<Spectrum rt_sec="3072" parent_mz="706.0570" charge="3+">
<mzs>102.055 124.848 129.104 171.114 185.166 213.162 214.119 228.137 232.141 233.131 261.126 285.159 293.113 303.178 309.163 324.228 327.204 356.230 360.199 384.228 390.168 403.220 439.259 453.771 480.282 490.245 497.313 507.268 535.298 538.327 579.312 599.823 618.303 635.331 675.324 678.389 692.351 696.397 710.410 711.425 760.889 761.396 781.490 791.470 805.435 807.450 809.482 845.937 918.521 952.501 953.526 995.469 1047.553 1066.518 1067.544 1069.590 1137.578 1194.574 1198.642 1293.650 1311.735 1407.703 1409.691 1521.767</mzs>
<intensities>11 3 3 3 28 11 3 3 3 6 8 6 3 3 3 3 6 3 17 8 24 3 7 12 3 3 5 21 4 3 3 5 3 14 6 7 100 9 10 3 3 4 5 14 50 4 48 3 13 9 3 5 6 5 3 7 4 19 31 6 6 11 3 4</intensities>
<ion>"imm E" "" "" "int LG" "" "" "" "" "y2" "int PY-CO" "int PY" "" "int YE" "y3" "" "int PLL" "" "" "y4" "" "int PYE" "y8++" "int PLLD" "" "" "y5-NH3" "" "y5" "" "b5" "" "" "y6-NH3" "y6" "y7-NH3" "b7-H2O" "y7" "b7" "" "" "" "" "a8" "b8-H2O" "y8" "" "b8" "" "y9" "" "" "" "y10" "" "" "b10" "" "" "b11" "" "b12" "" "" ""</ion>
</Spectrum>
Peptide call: VPLLDGTLPYEILGQFGAGR
How sure: 0.95
Modifications: none | Mass error: +6.0 ppm | Share of listed intensity explained: 68% | Source protein: Small ribosomal subunit protein uS5 (rpsE, A0A4P6HNS7) | Residues whose order the peaks leave open: V1-D5, G6-T7, P9-Y10, G19-R20
Probably mixed in: IVGGVAVINVGAATETEMKEK, 3+, precursor 706.05. Ions: 213.162 [b2] | 327.204 [b4] | 497.313 [b6] | 995.469 [y8] | 1066.518 [y9] | 1194.574 [y11] | 1293.650 [y12]

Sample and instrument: Proteins were digested with trypsin. Instrument used: Orbitrap Exploris 480. Fragmentation used: HCD.